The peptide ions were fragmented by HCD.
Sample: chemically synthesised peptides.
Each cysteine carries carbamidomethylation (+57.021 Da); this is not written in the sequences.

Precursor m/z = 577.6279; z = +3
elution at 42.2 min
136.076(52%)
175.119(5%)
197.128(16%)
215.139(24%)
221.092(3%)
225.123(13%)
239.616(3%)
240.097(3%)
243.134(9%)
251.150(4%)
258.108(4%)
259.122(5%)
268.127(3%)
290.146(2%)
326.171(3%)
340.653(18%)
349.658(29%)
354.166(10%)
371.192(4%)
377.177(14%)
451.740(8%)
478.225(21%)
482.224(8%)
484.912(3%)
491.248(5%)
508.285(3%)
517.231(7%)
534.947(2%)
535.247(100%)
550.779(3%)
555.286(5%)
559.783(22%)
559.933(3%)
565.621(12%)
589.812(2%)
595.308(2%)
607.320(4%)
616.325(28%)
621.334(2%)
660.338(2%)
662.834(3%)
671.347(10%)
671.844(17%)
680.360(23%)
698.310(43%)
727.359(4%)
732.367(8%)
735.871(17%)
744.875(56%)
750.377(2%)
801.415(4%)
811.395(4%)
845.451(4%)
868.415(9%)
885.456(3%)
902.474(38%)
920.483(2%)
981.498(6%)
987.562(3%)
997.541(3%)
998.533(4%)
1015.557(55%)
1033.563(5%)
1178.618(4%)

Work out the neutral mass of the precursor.
The m/z less the proton mass (1.00728), all multiplied by 3, is 1729.862 Da.

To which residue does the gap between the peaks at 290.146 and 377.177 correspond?
The residue matching the gap of 87.031 is serine (S), residue mass 87.032.

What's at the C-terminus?
It is arginine (R).

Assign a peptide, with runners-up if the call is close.
ELEQLHLGLYGTSDR 99%

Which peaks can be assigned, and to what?
ion	m/z
y1	175.119
y2	290.146
y3	377.177
y4	478.225
y4++	239.616
y5	535.247
y5++	268.127
y6	698.310
y6++	349.658
y7	811.395
y8	868.415
y9	981.498
y9++	491.248
y10++	559.783
y11++	616.325
y12++	680.360
y13++	744.875
y14++	801.415
b2	243.134
b6	750.377
b8	920.483
b9	1033.563
y5-H2O	517.231
y5-H2O++	259.122
y6-H2O++	340.653
y10-H2O++	550.779
y11-H2O++	607.320
y12-H2O++	671.347
y12-NH3++	671.844
y13-H2O++	735.871
b2-H2O	225.123
b3-H2O	354.166
b4-H2O	482.224
b5-H2O	595.308
b6-H2O	732.367
b7-H2O	845.451
b8-H2O	902.474
b8-H2O++	451.740
b9-H2O	1015.557
b9-H2O++	508.285
b10-H2O	1178.618
b10-H2O++	589.812
a2	215.139
internal YG	221.092
internal EQ-H2O	240.097
internal LH	251.150
internal EQ	258.108
internal LEQ	371.192
imm Y	136.076

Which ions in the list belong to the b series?
b2, b6, b8 and b9.

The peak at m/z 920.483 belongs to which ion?
At m/z 920.483 the ion is b8, which denotes the first 8 residues (ELEQLHLG), charge 1+.